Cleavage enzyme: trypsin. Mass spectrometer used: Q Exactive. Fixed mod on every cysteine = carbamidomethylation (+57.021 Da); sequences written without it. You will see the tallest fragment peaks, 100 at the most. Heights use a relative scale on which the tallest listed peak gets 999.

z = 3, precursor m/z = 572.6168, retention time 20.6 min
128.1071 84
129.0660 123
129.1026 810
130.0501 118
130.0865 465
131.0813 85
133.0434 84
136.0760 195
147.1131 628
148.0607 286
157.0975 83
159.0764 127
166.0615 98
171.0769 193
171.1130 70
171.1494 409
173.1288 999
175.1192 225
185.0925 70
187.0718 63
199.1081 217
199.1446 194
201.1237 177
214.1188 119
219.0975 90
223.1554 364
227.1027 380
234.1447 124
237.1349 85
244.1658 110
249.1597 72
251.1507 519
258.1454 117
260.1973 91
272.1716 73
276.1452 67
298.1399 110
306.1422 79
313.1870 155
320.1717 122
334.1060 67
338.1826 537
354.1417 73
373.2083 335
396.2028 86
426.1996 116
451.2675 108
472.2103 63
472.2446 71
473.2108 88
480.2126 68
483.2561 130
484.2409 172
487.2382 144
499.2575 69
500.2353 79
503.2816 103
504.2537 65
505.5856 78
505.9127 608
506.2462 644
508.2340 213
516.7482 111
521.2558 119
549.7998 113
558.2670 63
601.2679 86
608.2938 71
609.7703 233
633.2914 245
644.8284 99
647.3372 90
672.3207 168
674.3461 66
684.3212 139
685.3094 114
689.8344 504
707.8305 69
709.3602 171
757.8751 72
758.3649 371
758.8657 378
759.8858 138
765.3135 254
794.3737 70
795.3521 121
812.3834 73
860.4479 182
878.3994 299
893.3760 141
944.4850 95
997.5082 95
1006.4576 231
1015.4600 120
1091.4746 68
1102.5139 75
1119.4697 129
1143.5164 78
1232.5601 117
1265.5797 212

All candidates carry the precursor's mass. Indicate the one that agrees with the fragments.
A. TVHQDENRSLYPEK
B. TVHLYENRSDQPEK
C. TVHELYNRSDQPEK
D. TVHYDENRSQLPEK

Choice B, TVHLYENRSDQPEK.

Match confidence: almost certain, 99%
Labelled peaks:
129.1026: y1-H2O
130.0865: y1-NH3
136.0760: imm(Y)
147.1131: y1
173.1288: a2
201.1237: b2
258.1454: y2-H2O
320.1717: b3-H2O
338.1826: b3
373.2083: y3
451.2675: b4
473.2108: internal NRSD
483.2561: y4-H2O
484.2409: y4-NH3
487.2382: y8(2+)
505.9127: y12(3+)
506.2462: y12(3+) M+1
608.2938: b10(2+)
633.2914: y10(2+)
672.3207: b11(2+)
685.3094: y6-H2O
689.8344: y11(2+)
758.3649: y12(2+)
758.8657: y12(2+) M+1
1102.5139: y9
1265.5797: y10
Looks chimeric with: VVTPSVHHGGVGSPTSAK [z=3] - b2 199.1446, y5 503.2816, y7 647.3372, y10 860.4479, y11 997.5082